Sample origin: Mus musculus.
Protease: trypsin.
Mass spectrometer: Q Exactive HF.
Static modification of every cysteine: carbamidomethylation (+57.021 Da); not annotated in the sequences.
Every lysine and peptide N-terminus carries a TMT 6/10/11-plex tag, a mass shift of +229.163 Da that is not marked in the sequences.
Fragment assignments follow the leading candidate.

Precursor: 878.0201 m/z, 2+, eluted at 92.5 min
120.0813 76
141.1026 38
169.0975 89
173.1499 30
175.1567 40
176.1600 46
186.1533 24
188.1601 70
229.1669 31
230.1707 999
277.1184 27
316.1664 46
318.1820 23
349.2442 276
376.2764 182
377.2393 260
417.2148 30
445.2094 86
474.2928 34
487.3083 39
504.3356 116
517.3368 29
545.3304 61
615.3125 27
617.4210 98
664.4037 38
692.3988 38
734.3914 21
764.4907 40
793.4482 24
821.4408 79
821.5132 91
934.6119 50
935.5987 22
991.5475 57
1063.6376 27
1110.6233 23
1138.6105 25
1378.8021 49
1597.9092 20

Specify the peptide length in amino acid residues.
11 residues.

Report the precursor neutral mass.
The expression (m/z − 1.00728) × 2 evaluates to 1754.026 Da.

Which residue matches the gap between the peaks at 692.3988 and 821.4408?
For a gap of 129.0420, the match is glutamate (E), with residue mass 129.0426.

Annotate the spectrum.
immonium F at 120.0813, PA-CO internal at 141.1026, PA internal at 169.0975, tag ion at 230.1707, FE internal at 277.1184, PAF internal at 316.1664, LGF internal at 318.1820, a(1) at 349.2442, y(1) at 376.2764, b(1) at 377.2393, PAFE internal at 445.2094, b(2) at 474.2928, y(2)-NH3 at 487.3083, y(2) at 504.3356, a(3) at 517.3368, b(3) at 545.3304, PAFELG internal at 615.3125, y(3) at 617.4210, a(4) at 664.4037, b(4) at 692.3988, y(4) at 764.4907, a(5) at 793.4482, b(5) at 821.4408, y(5) at 821.5132, b(7) at 991.5475, y(7) at 1063.6376, a(8) at 1110.6233, b(8) at 1138.6105, y(10) at 1378.8021

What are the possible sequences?
FPAFELGFLQK
Confidence in the match: firm, 99%
Next best: none

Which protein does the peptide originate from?
LanC-like protein 2 (Lancl2, Q9JJK2), residues 439 to 449.

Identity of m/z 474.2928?
The ion at m/z 474.2928 is b(2), corresponding to the first 2 residues (FP), charge 1+.